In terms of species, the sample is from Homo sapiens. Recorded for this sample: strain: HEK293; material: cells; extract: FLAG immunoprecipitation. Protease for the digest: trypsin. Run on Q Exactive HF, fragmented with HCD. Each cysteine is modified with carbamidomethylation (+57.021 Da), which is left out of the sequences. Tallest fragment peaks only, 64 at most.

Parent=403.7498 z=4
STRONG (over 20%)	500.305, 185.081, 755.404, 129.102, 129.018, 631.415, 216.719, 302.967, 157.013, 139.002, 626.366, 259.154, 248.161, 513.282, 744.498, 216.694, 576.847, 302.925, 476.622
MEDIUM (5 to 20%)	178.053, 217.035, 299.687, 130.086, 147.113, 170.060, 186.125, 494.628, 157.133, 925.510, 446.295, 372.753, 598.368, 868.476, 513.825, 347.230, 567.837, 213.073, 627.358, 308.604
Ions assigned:
147.113 → y1 +K
248.161 → y2 +T
347.230 → y3 +V
446.295 → y4 +V
631.415 → y6 +GK
744.498 → y7 +L
372.753 → y7++
476.622 → y13+++
500.305 → y14+++ +A
626.366 → b6
129.102 → y1-H2O
130.086 → y1-NH3
157.133 → a2
598.368 → a6
Possible peptides:
  IADRLGLELGKVVTK (confidence 0.98)
Mods: none | Elemental formula: C72H130N20O21 | Calculated mass: 1610.9719 Da | Explained intensity: 37% | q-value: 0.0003 | Order not fixed by the main ion series: D3-G6, L7-E8, G10-K11